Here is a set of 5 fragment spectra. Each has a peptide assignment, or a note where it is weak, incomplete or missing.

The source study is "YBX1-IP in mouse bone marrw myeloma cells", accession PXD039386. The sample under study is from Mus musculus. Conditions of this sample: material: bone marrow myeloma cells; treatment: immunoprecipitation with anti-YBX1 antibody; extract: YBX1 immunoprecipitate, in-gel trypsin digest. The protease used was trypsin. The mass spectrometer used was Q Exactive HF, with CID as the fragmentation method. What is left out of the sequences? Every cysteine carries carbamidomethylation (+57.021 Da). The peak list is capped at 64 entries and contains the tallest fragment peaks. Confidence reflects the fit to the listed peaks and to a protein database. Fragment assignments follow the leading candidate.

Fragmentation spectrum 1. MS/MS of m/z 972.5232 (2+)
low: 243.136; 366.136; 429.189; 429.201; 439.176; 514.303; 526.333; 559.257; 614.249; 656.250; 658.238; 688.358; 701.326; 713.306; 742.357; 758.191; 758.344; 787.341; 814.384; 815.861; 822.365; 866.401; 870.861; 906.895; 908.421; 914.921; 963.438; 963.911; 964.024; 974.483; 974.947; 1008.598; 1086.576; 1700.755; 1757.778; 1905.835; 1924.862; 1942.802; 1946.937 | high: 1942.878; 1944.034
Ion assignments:
526.333: b(5)
742.357: y(6)
822.365: y(7)-17
964.024: precursor-17^2+
1008.598: b(10)
1944.034: precursor
Likeliest peptide: KVQVAPLQGSPPLSHDDR
Assignment confidence: toss-up, 60%
Next best: something else (toss-up, 40%)

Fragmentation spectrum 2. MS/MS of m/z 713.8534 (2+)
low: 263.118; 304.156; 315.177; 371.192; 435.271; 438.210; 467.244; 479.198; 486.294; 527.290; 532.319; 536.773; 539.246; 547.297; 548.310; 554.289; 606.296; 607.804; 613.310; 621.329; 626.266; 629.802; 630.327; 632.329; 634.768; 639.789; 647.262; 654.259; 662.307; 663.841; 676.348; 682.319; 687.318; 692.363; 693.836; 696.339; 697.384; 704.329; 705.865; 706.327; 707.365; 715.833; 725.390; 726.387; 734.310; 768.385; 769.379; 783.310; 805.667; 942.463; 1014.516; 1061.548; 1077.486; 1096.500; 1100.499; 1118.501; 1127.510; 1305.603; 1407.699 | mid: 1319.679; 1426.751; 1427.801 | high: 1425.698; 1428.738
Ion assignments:
467.244: y(8)^2+
654.259: b(6)
676.348: y(12)-18^2+
783.310: b(7)
Likeliest peptide: GGLEHCEPLTVSK
Assignment confidence: likely, 65%
Next best: something else (long shot, 35%)

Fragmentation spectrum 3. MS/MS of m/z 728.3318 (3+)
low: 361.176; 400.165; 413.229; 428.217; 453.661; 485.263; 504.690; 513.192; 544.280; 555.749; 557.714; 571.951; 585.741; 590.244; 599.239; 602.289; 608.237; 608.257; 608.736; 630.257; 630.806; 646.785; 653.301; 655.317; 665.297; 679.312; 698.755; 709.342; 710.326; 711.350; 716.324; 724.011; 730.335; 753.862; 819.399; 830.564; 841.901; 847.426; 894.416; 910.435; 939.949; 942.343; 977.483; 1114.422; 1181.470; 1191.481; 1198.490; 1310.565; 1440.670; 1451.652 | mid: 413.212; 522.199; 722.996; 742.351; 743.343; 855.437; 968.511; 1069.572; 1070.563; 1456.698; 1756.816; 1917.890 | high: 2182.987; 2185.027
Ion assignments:
413.212: y(3)
428.217: y(7)^2+
513.192: b(10)-18^2+
522.199: b(10)^2+
557.714: b(11)^2+
599.239: b(12)-18^2+
608.237: b(12)^2+
608.736: b(12)^2+ M+1
655.317: y(5)
742.351: y(6)
855.437: y(7)
894.416: y(17)^2+
942.343: b(9)
968.511: y(8)
1069.572: y(9)
1114.422: b(11)
1310.565: b(13)-18
1440.670: y(13)-17
2182.987: precursor
Likeliest peptide: HEEDGGTTDTATILSNQHEK
Assignment confidence: very likely, 90%
Precursor error: -1.8 ppm | Explained intensity: 46% | From protein: E3 ubiquitin-protein ligase PDZRN3 (Pdzrn3, Q69ZS0) | Residues the ladder does not order: H1-E3, D4-D9, N16-Q17, H18-K20

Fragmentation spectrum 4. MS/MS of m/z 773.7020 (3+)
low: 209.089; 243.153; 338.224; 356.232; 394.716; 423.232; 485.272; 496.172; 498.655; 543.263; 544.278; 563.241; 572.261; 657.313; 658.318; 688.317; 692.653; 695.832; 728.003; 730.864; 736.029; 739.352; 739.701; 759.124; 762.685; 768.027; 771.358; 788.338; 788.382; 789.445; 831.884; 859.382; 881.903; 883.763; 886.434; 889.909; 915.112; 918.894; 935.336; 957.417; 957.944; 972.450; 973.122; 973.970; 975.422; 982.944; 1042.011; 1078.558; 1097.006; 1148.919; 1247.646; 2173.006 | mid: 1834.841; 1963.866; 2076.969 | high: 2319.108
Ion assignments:
338.224: b(3)-18
356.232: b(3)
394.716: y(7)^2+
485.272: b(4)
657.313: b(6)
730.864: y(13)^2+
768.027: precursor-17^3+
788.382: y(14)^2+
831.884: y(15)^2+
859.382: b(8)
1834.841: y(17)
1963.866: y(18)
2076.969: y(19)
2173.006: b(20)
2319.108: precursor
Likeliest peptide: NKLEGDSDVDSELEDRVDGVK
Assignment confidence: very likely, 90%
Precursor error: -1.4 ppm | Explained intensity: 75% | From protein: Unconventional myosin-XVIIIa (Myo18a, Q9JMH9) | Residues the ladder does not order: N1-K2, G5-D6, V9-E14, D15-V20

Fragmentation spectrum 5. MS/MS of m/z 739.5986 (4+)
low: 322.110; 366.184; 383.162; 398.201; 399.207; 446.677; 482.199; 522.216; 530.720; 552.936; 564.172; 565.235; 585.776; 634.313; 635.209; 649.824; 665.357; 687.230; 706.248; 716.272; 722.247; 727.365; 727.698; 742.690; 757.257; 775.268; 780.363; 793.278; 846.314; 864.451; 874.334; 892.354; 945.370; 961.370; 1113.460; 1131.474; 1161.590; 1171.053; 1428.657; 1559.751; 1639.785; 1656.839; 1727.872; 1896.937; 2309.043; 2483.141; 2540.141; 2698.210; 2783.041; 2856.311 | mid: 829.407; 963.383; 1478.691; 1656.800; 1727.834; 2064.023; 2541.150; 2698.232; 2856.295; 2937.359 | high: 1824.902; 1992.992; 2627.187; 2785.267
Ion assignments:
398.201: b(5)-18
399.207: y(3)
552.936: y(14)^3+
649.824: y(11)^2+
780.363: y(21)^3+
874.334: b(10)-18
892.354: b(10)
945.370: b(11)-18
963.383: b(11)
1113.460: b(13)-18
1131.474: b(13)
1161.590: y(10)
1428.657: y(28)^2+
1559.751: y(13)
1639.785: y(14)-17
1656.800: y(14)
1727.834: y(15)
1824.902: y(16)
1992.992: y(18)
2064.023: y(19)
2483.141: y(23)
2540.141: y(24)
2627.187: y(25)
2698.232: y(26)
2785.267: y(27)
2856.295: y(28)
Likeliest peptide: VASASGGSCDAPAPAPFNHRPGSHLDSHR
Assignment confidence: near certain, 99%
Precursor error: +2.1 ppm | Explained intensity: 69% | Residues the ladder does not order: G7-S8, C9-D10, P12-A13, F17-N18, R20-D26, S27-R29